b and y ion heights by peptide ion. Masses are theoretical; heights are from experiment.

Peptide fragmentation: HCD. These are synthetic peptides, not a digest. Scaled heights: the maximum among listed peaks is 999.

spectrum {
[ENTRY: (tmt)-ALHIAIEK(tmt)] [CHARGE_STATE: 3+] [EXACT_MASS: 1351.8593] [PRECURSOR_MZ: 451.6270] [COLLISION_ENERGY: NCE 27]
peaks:
276.1788, 959 = b3++
301.2073, 20 = b1
309.7048, 60 = y3++
332.7208, 589 = b4++
368.2394, 889 = b5++
376.2757, 350 = y1
401.7654, 20 = y5++
414.2914, 230 = b2
424.7814, 110 = b6++
470.2949, 20 = y6++
489.3027, 50 = b7++
505.3183, 719 = y2
551.3503, 999 = b3
618.4024, 709 = y3
664.4344, 50 = b4
689.4395, 849 = y4
735.4715, 50 = b5
802.5236, 60 = y5
}

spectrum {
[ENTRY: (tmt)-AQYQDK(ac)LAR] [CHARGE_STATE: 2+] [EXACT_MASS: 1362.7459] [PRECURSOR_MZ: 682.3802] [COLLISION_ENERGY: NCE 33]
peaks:
175.1190, 889 = y1
246.1561, 110 = y2
301.2073, 599 = b1
359.2401, 80 = y3
429.2659, 360 = b2
503.2638, 20 = b6++
529.3456, 999 = y4
592.3292, 130 = b3
644.3726, 70 = y5
720.3878, 90 = b4
772.4312, 40 = y6
835.4147, 320 = b5
935.4945, 40 = y7
1005.5203, 50 = b6
}

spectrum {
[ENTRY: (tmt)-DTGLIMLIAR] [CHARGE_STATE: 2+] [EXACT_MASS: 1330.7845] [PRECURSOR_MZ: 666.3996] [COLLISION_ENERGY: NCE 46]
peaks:
175.1190, 679 = y1
246.1561, 120 = y2
345.1971, 260 = b1
359.2401, 50 = y3
446.2448, 80 = b2
472.3242, 50 = y4
503.2663, 370 = b3
603.3647, 60 = y5
616.3503, 999 = b4
716.4487, 50 = y6
729.4344, 819 = b5
829.5328, 20 = y7
860.4749, 360 = b6
886.5543, 60 = y8
973.5590, 50 = b7
987.6019, 210 = y9
}

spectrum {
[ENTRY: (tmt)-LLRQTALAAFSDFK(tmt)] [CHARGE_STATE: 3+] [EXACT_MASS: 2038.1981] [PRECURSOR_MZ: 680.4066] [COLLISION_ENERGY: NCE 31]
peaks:
306.7234, 67 = b3++
343.2543, 44 = b1
370.7527, 22 = b4++
376.2757, 244 = y1
421.2765, 44 = b5++
436.7394, 67 = y5++
456.7950, 111 = b6++
513.3371, 311 = b7++
523.3442, 755 = y2
548.8557, 688 = b8++
584.3742, 999 = b9++
638.3711, 422 = y3
657.9084, 621 = b10++
701.4244, 311 = b11++
725.4031, 843 = y4
758.9379, 910 = b12++
832.4721, 89 = b13++
848.9828, 67 = y13++
872.4716, 466 = y5
912.5828, 67 = b6
1014.5458, 178 = y7
1025.6669, 89 = b7
1096.7040, 133 = b8
1127.6299, 44 = y8
1167.7411, 222 = b9
1198.6670, 22 = y9
1314.8096, 44 = b10
1516.8685, 44 = b12
}

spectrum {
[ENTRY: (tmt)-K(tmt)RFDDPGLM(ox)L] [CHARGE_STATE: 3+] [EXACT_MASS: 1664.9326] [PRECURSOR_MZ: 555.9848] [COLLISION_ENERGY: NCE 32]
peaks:
132.1019, 50 = y1
279.1373, 140 = y2
503.3159, 150 = b4++
546.2956, 130 = y5
560.8294, 999 = b5++
609.3558, 10 = b6++
637.8665, 360 = b7++
694.4086, 649 = b8++
767.9263, 110 = b9++
}

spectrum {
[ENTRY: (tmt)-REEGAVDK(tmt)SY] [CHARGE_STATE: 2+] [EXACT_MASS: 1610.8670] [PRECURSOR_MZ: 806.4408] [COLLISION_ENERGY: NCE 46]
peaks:
182.0812, 100 = y1
386.2713, 390 = b1
493.7589, 80 = b7++
515.3139, 190 = b2
626.3711, 529 = y3
644.3565, 370 = b3
701.3780, 110 = b4
741.3980, 160 = y4
772.4151, 140 = b5
871.4835, 110 = b6
968.5250, 120 = y7
986.5104, 999 = b7
}

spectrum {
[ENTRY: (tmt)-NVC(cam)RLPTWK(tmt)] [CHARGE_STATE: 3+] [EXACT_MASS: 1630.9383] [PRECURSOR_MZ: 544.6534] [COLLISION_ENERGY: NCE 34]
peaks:
332.2050, 20 = y3++
344.2131, 190 = b1
376.2757, 539 = y1
380.2103, 999 = b4++
380.7314, 360 = y4++
436.7523, 220 = b5++
443.2816, 370 = b2
485.2787, 40 = b6++
515.3240, 70 = y6++
535.8026, 130 = b7++
562.3550, 549 = y2
595.3393, 140 = y7++
603.3122, 100 = b3
628.8422, 100 = b8++
644.8735, 160 = y8++
663.4027, 230 = y3
760.4555, 719 = y4
873.5396, 150 = y5
}